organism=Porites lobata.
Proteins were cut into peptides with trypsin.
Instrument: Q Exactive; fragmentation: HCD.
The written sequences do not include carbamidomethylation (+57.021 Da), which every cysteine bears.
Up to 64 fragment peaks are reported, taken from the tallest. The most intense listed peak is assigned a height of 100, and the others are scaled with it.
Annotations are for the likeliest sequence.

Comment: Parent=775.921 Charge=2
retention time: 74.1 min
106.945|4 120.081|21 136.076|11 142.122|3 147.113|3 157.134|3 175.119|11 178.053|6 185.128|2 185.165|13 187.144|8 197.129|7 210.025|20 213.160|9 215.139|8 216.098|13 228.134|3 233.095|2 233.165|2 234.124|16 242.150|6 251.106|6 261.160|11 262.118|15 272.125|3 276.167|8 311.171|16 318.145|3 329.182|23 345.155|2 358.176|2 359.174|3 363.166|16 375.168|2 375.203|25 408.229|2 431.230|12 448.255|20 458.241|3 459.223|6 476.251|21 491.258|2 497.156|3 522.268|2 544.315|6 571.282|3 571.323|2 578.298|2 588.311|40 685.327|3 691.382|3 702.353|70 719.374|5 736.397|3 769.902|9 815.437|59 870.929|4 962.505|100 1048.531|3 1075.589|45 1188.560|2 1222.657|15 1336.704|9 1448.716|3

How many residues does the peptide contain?
Peptide length = 13 residues.

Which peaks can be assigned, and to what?
120.08,immonium F
175.12,y1
187.14,a2
197.13,b2-H2O
215.14,b2
216.10,TN internal
228.13,IN internal
233.17,FL-CO internal
234.12,NF-CO internal
261.16,FL internal
262.12,NF internal
276.17,y2
311.17,b3-H2O
329.18,b3
345.16,TNF-H2O internal
363.17,TNF internal
375.20,NFL internal
408.23,FLF internal
448.26,a4
458.24,b4-H2O
459.22,b4-NH3
476.25,b4
491.26,y4
522.27,NFLF internal
571.28,y5-NH3
571.32,b5-H2O
588.31,y5
685.33,y6-NH3
702.35,y6
719.37,y12++
736.40,b6
815.44,y7
962.51,y8
1075.59,y9
1222.66,y10
1336.70,y11

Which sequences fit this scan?
LTNFLFINPTNTR
Estimated confidence: 0.99

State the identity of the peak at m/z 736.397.
The peak at m/z 736.397 belongs to b6, i.e. the first 6 residues (LTNFLF), charge 1+.

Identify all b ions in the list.
b2, b3, b4 and b6.

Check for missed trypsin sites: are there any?
There are none.

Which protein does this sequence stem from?
VWFA domain-containing protein (PLOB_00043972, A0ABN8PIT9), residues 66 to 78.